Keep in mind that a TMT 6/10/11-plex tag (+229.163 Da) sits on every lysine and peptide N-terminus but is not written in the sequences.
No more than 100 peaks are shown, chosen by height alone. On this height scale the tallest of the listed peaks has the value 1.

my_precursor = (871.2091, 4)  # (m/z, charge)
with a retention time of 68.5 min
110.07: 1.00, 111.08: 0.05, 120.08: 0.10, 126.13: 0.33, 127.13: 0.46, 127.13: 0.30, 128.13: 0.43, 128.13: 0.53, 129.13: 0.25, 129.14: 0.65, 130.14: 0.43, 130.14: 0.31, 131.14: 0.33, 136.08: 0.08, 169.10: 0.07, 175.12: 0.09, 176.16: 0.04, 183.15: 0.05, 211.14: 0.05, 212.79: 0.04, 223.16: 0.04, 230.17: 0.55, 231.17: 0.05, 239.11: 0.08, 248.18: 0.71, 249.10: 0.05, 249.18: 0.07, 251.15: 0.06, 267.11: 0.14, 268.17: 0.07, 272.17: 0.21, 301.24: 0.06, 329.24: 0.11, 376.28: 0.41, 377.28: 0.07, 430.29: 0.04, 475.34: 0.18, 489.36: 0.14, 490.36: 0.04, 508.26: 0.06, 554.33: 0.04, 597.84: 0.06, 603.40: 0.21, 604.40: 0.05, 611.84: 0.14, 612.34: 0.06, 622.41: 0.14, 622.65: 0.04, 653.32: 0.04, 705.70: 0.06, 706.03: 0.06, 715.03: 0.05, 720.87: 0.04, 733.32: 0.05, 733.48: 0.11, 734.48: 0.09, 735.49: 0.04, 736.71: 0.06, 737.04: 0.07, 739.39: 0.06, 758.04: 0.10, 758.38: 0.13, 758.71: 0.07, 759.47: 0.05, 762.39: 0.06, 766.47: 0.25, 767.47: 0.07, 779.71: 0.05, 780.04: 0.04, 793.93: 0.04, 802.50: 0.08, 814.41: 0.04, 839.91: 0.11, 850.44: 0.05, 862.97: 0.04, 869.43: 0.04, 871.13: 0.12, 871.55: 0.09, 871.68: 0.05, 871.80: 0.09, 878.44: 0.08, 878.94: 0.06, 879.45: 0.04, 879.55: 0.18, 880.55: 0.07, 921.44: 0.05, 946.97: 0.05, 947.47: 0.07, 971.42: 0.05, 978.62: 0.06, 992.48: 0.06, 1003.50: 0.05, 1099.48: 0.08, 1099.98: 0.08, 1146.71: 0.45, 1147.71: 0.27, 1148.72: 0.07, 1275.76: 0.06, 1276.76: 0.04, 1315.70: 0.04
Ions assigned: 376.28 y1, 489.36 y2, 603.40 y3, 766.47 y4, 879.55 y5, 1146.71 y8, 1275.76 y9, 508.26 b2, 554.33 b5 2+, 611.84 b6 2+, 720.87 b8 2+, 268.17 internal PAV, 110.07 Imm-H, 136.08 Imm-Y, 230.17 intact tag, 126.13 reporter, 127.13 reporter, 127.13 reporter, 128.13 reporter, 128.13 reporter, 129.13 reporter, 129.14 reporter, 130.14 reporter, 130.14 reporter, 131.14 reporter, 111.08 Imm-H M+1, 231.17 intact tag M+1, 377.28 y1 M+1, 490.36 y2 M+1, 604.40 y3 M+1, 612.34 b6 2+ M+1, 767.47 y4 M+1, 880.55 y5 M+1, 1147.71 y8 M+1, 1148.72 y8 M+2, 1276.76 y9 M+1
Candidate sequences:
* YDKIEDM(ox)AMM(ox)THLHEPAVLYNLK: toss-up
* YDKIEDM(ox)AM(ox)MTHLHEPAVLYNLK: toss-up
* YDKIEDMAM(ox)M(ox)THLHEPAVLYNLK: long shot

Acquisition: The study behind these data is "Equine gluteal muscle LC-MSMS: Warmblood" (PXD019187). Sample source (organism): Equus caballus. Sample conditions: strain: Warmblood; material: gluteus medius muscle; mixed groups: myofibrillar myopathy and control horses in one TMT10 set; extract: RIPA buffer protein extract, tryptic peptides. The protease here was trypsin. Note that the instrument was Q Exactive HF.